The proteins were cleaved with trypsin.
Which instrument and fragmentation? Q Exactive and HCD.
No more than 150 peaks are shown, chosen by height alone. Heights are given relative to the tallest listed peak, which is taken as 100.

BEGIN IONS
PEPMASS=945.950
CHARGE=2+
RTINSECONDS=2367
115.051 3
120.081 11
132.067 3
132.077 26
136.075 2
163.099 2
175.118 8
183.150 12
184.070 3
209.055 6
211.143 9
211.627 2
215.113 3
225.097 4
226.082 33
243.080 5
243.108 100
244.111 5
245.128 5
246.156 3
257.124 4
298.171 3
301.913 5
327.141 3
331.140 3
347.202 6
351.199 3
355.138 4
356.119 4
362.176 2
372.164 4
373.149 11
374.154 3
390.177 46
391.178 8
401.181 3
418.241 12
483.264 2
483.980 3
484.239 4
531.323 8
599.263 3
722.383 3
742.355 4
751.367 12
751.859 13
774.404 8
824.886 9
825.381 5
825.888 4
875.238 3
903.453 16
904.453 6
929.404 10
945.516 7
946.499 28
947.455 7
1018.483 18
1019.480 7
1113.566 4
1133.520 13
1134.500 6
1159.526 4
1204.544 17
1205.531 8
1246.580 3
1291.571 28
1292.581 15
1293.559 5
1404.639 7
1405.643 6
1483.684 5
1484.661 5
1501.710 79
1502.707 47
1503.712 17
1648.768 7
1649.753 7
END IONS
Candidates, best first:
- NQFPLSADDENEIATAR	0.99
Elemental formula: C79H123N23O31 | Theoretical neutral mass: 1889.8755 Da | Bonds covered: 14 of 16 | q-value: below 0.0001 | Precursor neutral mass: 1889.885 Da
Interpreted peaks: immonium F = 120.081, y1 = 175.118, internal PL-CO = 183.150, internal PL = 211.143, a2 = 215.113, b2-H2O = 225.097, b2-NH3 = 226.082, b2 = 243.108, b2 isotope = 244.111, internal FP = 245.128, y2 = 246.156, y3 = 347.202, a3 = 362.176, b3-H2O = 372.164, b3-NH3 = 373.149, b3-NH3 isotope = 374.154, b3 = 390.177, b3 isotope = 391.178, y4 = 418.241, internal PLSAD = 484.239, y5 = 531.323, internal PLSADD = 599.263, y14-H2O++ = 742.355, y14++ = 751.367, y7 = 774.404, y15++ = 824.886, y15++ isotope = 825.381, y15++ 2nd isotope = 825.888, y8 = 903.453, y8 isotope = 904.453, y9 = 1018.483, y9 isotope = 1019.480, y10 = 1133.520, y11 = 1204.544, y12 = 1291.571, y12 isotope = 1292.581, y13 = 1404.639, y13 isotope = 1405.643, y14-H2O = 1483.684, y14 = 1501.710, y14 isotope = 1502.707, y14 2nd isotope = 1503.712, y15 = 1648.768